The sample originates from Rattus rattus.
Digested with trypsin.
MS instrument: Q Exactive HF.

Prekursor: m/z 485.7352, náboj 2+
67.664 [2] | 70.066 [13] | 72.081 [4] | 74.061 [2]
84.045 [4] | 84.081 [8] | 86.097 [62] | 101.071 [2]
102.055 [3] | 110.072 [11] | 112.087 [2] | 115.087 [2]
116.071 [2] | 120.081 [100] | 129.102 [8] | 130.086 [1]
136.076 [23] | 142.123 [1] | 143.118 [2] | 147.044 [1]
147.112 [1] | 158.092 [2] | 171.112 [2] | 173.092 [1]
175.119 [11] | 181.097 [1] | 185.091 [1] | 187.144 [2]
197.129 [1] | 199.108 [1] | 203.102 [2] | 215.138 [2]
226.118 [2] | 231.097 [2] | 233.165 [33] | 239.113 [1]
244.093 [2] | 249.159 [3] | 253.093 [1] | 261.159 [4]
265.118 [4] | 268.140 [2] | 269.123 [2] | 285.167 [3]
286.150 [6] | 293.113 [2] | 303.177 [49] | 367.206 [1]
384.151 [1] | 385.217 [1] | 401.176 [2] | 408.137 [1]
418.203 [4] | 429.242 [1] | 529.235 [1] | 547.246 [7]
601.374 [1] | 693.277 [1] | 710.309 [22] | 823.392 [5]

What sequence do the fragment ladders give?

The precursor has m/z 485.7352 and charge 2+, which gives a neutral mass of 969.456 Da.

y ions, from the C-terminus, starting at water plus a proton (19.018):
y1 175.119: +156.101 = R
y2 303.177: +128.058 = Q
y3 418.203: +115.026 = D
y4 547.246: +129.043 = E
y5 710.309: +163.063 = Y
y6 823.392: +113.083 = L/I
Intact peptide (MH+) less the final y ion: 147.07 = F

Peptide: FLYEDQR | calculated mass: 969.456 Da. The masses do not tell L from I, so that choice is not read from the ladders.

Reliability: almost certain, 99%
Explained peaks: immonium E-H2O 84.045, immonium L/I 86.097, immonium Q 101.071, immonium E 102.055, immonium R-NH3 112.087, immonium F 120.081, immonium Y 136.076, y1-NH3 158.092, y1 175.119, a2 233.165, internal-DQ 244.093, b2 261.159, y4-H2O^2+ 265.118, y2-H2O 285.167, y2-NH3 286.150, internal-YE 293.113, y2 303.177, y3-NH3 401.176, internal-YED 408.137, y3 418.203, y4-H2O 529.235, y4 547.246, y5-NH3 693.277, y5 710.309, y6 823.392